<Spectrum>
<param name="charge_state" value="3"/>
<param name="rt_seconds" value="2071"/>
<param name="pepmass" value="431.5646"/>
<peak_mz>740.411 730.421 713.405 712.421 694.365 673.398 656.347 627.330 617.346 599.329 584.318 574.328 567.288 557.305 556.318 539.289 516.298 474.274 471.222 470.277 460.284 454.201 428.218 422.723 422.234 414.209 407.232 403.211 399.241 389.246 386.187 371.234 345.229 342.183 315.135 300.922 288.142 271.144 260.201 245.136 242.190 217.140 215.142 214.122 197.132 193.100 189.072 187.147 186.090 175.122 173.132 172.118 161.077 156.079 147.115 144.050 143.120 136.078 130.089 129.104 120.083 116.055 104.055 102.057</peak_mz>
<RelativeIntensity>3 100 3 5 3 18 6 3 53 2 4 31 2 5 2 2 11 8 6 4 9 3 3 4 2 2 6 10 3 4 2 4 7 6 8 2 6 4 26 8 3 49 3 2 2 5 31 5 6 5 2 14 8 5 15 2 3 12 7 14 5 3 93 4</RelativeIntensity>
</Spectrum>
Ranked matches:
  RLEAEGYEGIR (90%)
Explained intensity: 8%
Bonds covered: 7 of 10
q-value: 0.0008
Taxon: Brochothrix thermosphacta
Measured neutral mass: 1291.672 Da
Stretches of unproven order: R1-E3, G9-I10
Matched peaks: 102.057 E immonium | 136.078 Y immonium | 175.122 y1 | 345.229 y3 | 399.241 b3 | 470.277 b4 | 474.274 y4 | 599.329 b5 | 656.347 b6 | 694.365 y6
Further peaks fit a co-eluting peptide: MGVNAELK, charge 2, m/z 431.24; its peaks: 147.115 y1 | 189.072 b2 | 260.201 y2 | 288.142 b3 | 389.246 y3 | 460.284 y4 | 574.328 y5 | 673.398 y6 | 730.421 y7

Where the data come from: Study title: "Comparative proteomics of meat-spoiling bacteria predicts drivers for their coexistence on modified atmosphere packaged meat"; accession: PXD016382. Recorded for this sample: material: bacterial cells; medium: meat simulation medium; time: exponential growth phase. Proteolytic enzyme: trypsin. Spectra from Q Exactive HF-X, fragmentation method HCD.